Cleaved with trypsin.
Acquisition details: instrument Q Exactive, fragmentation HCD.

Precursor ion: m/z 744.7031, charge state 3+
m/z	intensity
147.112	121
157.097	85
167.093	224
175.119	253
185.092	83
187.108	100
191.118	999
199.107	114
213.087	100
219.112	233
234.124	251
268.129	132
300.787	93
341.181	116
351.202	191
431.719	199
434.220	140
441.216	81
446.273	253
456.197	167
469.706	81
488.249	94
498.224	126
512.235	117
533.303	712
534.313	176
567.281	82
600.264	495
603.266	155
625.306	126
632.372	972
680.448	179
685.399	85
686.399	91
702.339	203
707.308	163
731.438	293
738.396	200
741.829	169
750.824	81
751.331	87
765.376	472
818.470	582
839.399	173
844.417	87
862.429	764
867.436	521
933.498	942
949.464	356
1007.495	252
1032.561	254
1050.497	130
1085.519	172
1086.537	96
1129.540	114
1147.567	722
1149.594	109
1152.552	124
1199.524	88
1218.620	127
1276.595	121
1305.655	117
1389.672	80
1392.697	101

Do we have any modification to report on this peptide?
No, none.

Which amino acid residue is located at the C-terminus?
Lysine, written K.

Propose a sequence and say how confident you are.
AFPDKFHLEPTSPPTTDGFK, probability 0.99

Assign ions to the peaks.
191.118 is a2 | 862.429 is y8 | 1147.567 is y11 | 765.376 is y7 | 949.464 is y9 | 1007.495 is y18²⁺ | 219.112 is b2 | 738.396 is internal PDKFHL | 431.719 is y8²⁺ | 351.202 is y3 | 1050.497 is y10 | 625.306 is internal PDKFH | 1276.595 is y12 | 147.112 is y1 | 512.235 is internal PPTTD | 341.181 is internal PDK | 1129.540 is y11-H2O | 488.249 is internal FPDK | 844.417 is y8-H2O | 567.281 is y5 | 1389.672 is y13

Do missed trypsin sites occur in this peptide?
1 (after K5).

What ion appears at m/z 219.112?
Peak at m/z 219.112, assigned b2: the first 2 residues (AF), charge 1+.